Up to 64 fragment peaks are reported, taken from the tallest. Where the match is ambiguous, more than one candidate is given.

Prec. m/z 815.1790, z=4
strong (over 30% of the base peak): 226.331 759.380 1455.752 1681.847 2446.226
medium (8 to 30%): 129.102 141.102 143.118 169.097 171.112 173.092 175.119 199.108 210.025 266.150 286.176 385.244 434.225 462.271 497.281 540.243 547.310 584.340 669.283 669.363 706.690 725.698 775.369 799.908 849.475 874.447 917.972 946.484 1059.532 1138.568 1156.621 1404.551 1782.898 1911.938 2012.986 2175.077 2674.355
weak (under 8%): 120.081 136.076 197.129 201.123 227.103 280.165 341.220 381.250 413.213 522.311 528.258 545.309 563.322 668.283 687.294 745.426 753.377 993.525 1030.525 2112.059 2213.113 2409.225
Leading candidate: TALVQAPPAPVTVTETPEPAMPSGVYRPPGAR (confidence 90%)
PTMs: none; Elemental formula: C145H233N39O44S; Bond coverage: 15 of 31; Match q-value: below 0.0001; Precursor neutral mass: 3256.687 Da
Assigned peaks: 175.12 [y1] | 497.28 [y5] | 1156.62 [y11] | 1455.75 [y14] | 1681.85 [y16] | 1782.90 [y17] | 1911.94 [y18] | 2012.99 [y19] | 2112.06 [y20] | 2213.11 [y21] | 2409.23 [y23] | 2674.36 [y26] | 173.09 [b2] | 286.18 [b3] | 385.24 [b4] | 584.34 [b6] | 849.48 [b9] | 266.15 [internal APP] | 341.22 [internal LVQ] | 462.27 [internal PPAPV] | 563.32 [internal PPAPVT] | 136.08 [imm(Y)]

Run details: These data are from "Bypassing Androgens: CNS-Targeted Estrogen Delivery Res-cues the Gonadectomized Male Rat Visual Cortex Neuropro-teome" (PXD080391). Source species: Rattus norvegicus. The sample: strain: Brown Norway; material: visual cortex. Proteins were cut into peptides with trypsin. The spectra were recorded on Orbitrap Exploris 480.